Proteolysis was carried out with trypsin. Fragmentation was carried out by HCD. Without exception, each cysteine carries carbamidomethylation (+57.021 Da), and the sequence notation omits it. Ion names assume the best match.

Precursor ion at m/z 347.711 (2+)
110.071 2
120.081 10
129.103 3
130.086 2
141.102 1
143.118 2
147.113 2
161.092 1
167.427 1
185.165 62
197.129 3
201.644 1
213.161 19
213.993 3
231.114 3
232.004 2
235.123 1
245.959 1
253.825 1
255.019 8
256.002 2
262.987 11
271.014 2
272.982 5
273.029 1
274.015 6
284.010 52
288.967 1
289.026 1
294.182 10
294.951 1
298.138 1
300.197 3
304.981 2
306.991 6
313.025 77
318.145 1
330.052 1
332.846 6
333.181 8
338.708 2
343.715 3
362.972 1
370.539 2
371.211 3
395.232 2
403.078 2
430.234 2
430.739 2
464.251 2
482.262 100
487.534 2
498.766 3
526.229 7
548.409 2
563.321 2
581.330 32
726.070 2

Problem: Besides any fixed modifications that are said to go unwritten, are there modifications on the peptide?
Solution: No, none.

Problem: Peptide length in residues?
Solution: It contains 6 residues.

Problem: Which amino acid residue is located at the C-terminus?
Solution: That is lysine (K).

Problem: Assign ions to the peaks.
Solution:
* 147.11 = y1 +K
* 294.18 = y2 +F
* 395.23 = y3 +T
* 482.26 = y4 +S
* 581.33 = y5 +V
* 213.16 = b2 +LV
* 129.10 = y1-H2O
* 130.09 = y1-NH3
* 464.25 = y4-H2O
* 563.32 = y5-H2O
* 185.17 = a2
* 338.71 = precursor-H2O++
* 120.08 = F immonium

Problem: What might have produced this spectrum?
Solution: LVSTFK - 0.99

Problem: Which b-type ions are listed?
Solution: b2.

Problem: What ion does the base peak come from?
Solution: The ion y4 accounts for m/z 482.262: the last 4 residues (STFK), charge 1+.